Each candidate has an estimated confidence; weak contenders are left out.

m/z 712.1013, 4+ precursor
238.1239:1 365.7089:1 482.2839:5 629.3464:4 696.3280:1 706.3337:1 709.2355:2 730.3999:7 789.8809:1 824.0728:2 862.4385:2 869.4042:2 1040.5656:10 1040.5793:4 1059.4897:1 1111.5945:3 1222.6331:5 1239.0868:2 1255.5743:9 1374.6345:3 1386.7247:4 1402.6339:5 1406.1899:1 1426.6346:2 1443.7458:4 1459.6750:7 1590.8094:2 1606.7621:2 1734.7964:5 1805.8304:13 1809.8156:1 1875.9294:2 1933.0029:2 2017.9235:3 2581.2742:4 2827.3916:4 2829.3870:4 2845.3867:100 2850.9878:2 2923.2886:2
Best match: TYLEHHMEK(+86.04)FGFQAPNVTFLHGR
ID confidence: moderate, 75%
Identified fragments:
ion	m/z
y6++	365.7089
y4+	482.2839
y5+	629.3464
y6+	730.3999
y9+	1040.5656
y10+	1111.5945
y11-NH3+	1222.6331
b20++	1239.0868
b9+	1255.5743
y12+	1386.7247
b10+	1402.6339
y13+	1443.7458
b11+	1459.6750
y14+	1590.8094
b12+	1606.7621
b13+	1734.7964
b14+	1805.8304
y21+	2581.2742
precursor+	2845.3867

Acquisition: Organism of origin: Mus musculus. The study asks whether protein lactylation drives the transition from acute kidney injury to chronic kidney disease in mice. Severe and moderate ischemic AKI models (35 or 25 min bilateral renal ischemia) were compared, and the lactylome of kidney tissue was profiled over time after injury. Recorded for this sample: material: kidney. Proteins were proteolysed with trypsin. The experiment used timsTOF Pro as its mass spectrometer. The peak lists were processed by MaxQuant, which moves fragments of known charge to their 1+ m/z.